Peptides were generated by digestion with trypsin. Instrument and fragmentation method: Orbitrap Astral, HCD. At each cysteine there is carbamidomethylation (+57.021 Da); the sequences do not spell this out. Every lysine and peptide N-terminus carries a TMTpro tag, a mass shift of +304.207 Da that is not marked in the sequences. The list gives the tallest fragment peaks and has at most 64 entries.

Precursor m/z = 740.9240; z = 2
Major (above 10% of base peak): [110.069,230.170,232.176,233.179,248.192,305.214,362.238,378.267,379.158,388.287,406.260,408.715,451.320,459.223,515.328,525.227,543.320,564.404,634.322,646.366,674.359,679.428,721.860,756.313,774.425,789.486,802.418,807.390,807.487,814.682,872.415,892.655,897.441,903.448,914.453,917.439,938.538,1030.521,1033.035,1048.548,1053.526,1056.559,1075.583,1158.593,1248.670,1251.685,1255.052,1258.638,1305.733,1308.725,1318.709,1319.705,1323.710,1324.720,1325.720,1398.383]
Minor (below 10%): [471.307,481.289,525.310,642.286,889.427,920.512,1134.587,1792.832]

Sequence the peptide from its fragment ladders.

Precursor m/z 740.9240 at 2+ works out to 1479.833 Da neutral mass.

y series, reading in from the C-terminus, initial value water plus a proton (19.018):
y1 451.320: +432.302 = K(+304.21)
y2 564.404: +113.084 = L/I
y3 679.428: +115.024 = D
y4 807.487: +128.059 = Q
y5 938.538: +131.051 = M
y6 1075.583: +137.045 = H
The last y ion falls 405.26 short of MH+, which corresponds to T with the terminal +304.21

b ladder as read from the N-terminus, with a proton (1.007) as the base:
b1 406.260: +405.253 = T with the terminal +304.21
b2 543.320: +137.060 = H
b3 674.359: +131.039 = M
b4 802.418: +128.059 = Q
b5 917.439: +115.021 = D
b6 1030.521: +113.082 = L/I
MH+ less water exceeds the last b ion by 432.31, corresponding to K(+304.21)

The sequence assigned to this spectrum is THMQDLK, and its computed mass is 1479.836 Da. The mass differences alone cannot distinguish L from I.

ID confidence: near certain, 99%
Fragment ions: imm H 110.07 | intact tag 305.21 | a1 378.27 | b1 406.26 | y1 451.32 | b5^2 459.22 | a2 515.33 | b2-18 525.31 | b2 543.32 | y2 564.40 | a3 646.37 | b3 674.36 | y3 679.43 | a4 774.43 | y4-18 789.49 | b4 802.42 | y4 807.49 | b5 917.44 | y5-18 920.51 | y5 938.54 | b6 1030.52 | y6 1075.58